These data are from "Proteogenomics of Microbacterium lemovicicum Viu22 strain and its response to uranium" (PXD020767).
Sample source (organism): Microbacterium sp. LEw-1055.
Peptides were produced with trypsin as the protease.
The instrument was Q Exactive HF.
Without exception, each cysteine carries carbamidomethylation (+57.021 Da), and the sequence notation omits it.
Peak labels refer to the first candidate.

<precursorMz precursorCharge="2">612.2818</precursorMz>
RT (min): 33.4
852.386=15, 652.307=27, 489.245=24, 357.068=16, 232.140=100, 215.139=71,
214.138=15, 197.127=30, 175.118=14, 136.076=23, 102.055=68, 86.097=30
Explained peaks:
- 86.10: imm(L/I)
- 102.06: a1+
- 136.08: imm(Y)
- 175.12: y1+
- 215.14: a2+
- 232.14: y2+
- 489.25: y5+
- 652.31: y6+
- 852.39: y8+
First choice: ELEEAYAADGR - confident, 99%
Molecular formula: C51H78N14O21
Monoisotopic mass: 1222.5466 Da
Error: +2.0 ppm
Matched intensity: 86%
Precursor neutral mass: 1222.549 Da
Residues the ladder does not order: E1-E3, E4-A5, A7-D9